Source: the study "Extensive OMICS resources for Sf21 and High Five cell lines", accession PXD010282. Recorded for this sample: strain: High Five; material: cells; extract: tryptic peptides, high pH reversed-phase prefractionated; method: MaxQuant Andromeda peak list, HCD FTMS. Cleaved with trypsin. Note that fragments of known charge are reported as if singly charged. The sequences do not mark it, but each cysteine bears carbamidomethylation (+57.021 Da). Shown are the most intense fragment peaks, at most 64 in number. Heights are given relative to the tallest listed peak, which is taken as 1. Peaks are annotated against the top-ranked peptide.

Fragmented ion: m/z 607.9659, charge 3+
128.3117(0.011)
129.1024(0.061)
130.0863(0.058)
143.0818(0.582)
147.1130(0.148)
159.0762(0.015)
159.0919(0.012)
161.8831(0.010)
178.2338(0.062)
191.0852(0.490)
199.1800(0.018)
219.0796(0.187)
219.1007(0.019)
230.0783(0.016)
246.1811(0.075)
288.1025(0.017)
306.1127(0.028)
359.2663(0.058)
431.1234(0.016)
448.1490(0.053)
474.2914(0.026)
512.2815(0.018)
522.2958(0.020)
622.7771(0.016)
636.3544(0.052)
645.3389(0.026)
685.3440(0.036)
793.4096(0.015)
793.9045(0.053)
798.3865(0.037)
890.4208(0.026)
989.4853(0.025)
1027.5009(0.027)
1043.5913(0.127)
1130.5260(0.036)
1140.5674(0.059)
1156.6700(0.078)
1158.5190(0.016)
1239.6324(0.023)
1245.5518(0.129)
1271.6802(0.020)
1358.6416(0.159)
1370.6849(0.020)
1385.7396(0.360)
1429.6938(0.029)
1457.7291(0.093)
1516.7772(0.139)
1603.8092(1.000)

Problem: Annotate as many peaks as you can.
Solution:
mz,ion
147.1130,y1
246.1811,y2
359.2663,y3
474.2914,y4
1043.5913,y9
522.2958,y9(2+)
1156.6700,y10
636.3544,y11(2+)
1385.7396,y12
1516.7772,y13
1603.8092,y14
219.0796,b2
306.1127,b3
129.1024,y1-18
130.0863,y1-17
793.4096,y14-18(2+)
288.1025,b3-18
191.0852,a2
230.0783,ND internal
448.1490,SMND internal

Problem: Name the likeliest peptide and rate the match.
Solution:
- SMSMNDINALRDDLVK - 0.99

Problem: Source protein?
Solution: Targeting protein for Xklp2-like (LOC113491904, A0A7E5V9E8, Trichoplusia ni), residues 54 to 69.

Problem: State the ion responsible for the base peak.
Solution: Peak at m/z 1603.8092, assigned y14: the last 14 residues (SMNDINALRDDLVK), charge 1+.

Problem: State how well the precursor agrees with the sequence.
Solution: The computed m/z is 607.9660; the error is therefore -0.1 ppm.

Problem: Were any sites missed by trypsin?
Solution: 1 (after R11).